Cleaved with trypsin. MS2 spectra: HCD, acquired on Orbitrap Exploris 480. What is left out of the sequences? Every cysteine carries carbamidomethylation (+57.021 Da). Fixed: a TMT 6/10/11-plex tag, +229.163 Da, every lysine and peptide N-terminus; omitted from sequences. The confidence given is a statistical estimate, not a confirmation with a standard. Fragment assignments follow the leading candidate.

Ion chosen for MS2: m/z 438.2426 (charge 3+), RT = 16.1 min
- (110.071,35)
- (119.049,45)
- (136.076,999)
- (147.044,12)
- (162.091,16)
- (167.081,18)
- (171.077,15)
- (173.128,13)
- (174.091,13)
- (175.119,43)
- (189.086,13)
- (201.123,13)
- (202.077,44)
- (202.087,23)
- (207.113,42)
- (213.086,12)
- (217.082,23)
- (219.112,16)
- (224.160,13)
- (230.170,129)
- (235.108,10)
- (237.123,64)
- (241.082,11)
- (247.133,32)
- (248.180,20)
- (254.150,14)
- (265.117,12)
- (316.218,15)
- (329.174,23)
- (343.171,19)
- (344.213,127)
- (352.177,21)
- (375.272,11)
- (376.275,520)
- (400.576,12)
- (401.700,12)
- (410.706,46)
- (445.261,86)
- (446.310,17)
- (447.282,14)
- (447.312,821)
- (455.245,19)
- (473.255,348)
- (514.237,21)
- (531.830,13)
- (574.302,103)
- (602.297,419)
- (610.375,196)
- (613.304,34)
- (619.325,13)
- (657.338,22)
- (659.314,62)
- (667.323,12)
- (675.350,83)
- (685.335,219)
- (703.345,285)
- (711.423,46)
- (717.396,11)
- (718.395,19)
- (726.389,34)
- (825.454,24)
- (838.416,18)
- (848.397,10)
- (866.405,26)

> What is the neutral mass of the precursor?
(m/z − 1.00728) × 3 = 1311.706 Da.

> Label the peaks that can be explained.
y1+ at 376.275 | y2+ at 447.312 | y2++ at 224.160 | y3+ at 610.375 | y4+ at 711.423 | b1+ at 344.213 | b2+ at 473.255 | b3+ at 602.297 | b4+ at 703.345 | b5+ at 866.405 | b2-H2O+ at 455.245 | b4-H2O+ at 685.335 | b5-H2O+ at 848.397 | a1+ at 316.218 | a2+ at 445.261 | a3+ at 574.302 | a4+ at 675.350 | a5+ at 838.416 | int YA-CO at 207.113 | int YA at 235.108 | int TY-CO at 237.123 | int TY at 265.117 | immonium Y at 136.076 | whole tag at 230.170

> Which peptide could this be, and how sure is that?
NEETYAK - 0.99

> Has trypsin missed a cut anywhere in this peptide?
None present.

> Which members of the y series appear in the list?
y1, y2, y3 and y4.